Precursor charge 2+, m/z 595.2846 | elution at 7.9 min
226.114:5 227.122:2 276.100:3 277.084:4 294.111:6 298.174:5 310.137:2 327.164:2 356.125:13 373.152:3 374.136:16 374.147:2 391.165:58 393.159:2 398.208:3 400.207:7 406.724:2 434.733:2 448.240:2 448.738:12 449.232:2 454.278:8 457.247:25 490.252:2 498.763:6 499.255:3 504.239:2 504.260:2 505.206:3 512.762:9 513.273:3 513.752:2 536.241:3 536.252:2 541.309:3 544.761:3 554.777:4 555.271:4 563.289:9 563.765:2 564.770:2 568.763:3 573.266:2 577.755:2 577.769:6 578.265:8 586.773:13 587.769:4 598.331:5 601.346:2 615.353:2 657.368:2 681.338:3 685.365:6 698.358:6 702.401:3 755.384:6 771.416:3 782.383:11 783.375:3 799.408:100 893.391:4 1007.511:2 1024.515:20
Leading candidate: TPVRSGSNPQM[Oxidation]
Conf.: 0.99
Elemental formula: C47H80N16O18S; Monoisotopic mass: 1188.5557 Da; Mass error: -0.9 ppm; Share of listed intensity explained: 68%; Cleavages seen: 9 of 10; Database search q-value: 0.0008; Protein match: Islet amyloid polypeptide (Iapp, P12968); Position in protein: 24-34; Residues the ladder does not order: P2-V3
Identified fragments:
* 294.111 = y2
* 391.165 = y3
* 505.206 = y4
* 544.761 = y10++
* 298.174 = b3
* 454.278 = b4
* 541.309 = b5
* 598.331 = b6
* 685.365 = b7
* 799.408 = b8
* 400.207 = b8++
* 448.738 = b9++
* 1024.515 = b10
* 512.762 = b10++
* 276.100 = y2-H2O
* 277.084 = y2-NH3
* 327.164 = y3-CH4SO
* 373.152 = y3-H2O
* 374.136 = y3-NH3
* 536.252 = y10-NH3++
* 782.383 = b8-NH3
* 657.368 = a7
* 771.416 = a8
* 563.289 = precursor-CH4SO++
* 586.773 = precursor-NH3++

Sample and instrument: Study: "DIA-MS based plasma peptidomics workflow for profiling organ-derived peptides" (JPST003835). The analysed material came from Mus musculus. No protease was used to prepare these peptides. Run on timsTOF HT.